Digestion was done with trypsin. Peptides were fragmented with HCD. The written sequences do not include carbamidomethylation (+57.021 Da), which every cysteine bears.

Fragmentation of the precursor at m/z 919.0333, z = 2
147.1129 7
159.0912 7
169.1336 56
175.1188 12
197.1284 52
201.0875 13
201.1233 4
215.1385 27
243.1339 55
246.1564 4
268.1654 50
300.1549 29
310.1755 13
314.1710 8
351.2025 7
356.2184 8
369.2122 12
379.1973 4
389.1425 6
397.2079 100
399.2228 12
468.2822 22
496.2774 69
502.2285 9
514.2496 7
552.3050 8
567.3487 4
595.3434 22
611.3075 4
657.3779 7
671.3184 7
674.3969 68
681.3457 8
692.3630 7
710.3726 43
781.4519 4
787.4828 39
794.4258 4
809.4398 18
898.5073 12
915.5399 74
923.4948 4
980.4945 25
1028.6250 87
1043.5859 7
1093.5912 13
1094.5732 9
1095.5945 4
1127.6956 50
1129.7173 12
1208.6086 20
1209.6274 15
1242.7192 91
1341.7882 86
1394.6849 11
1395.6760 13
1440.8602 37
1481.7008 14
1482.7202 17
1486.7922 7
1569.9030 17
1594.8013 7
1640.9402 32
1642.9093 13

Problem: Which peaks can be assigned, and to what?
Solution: 175.1188 y_1+ | 246.1564 y_2+ | 674.3969 y_6+ | 787.4828 y_7+ | 915.5399 y_8+ | 1028.6250 y_9+ | 1127.6956 y_10+ | 1242.7192 y_11+ | 1341.7882 y_12+ | 1440.8602 y_13+ | 1569.9030 y_14+ | 1640.9402 y_15+ | 197.1284 b_2+ | 268.1654 b_3+ | 397.2079 b_4+ | 496.2774 b_5+ | 595.3434 b_6+ | 710.3726 b_7+ | 809.4398 b_8+ | 657.3779 y_6-NH3+ | 898.5073 y_8-NH3+ | 379.1973 b_4-H2O+ | 692.3630 b_7-H2O+ | 169.1336 a_2+ | 369.2122 a_4+ | 468.2822 a_5+ | 567.3487 a_6+ | 201.0875 int AE | 300.1549 int VAE | 314.1710 int VVD | 399.2228 int VAEV

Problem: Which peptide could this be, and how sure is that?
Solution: PVAEVVDVIQLPAFLAR
How sure: 0.99
Close rivals: none

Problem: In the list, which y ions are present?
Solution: y1, y2, y6, y7, y8, y9, y10, y11, y12, y13, y14 and y15.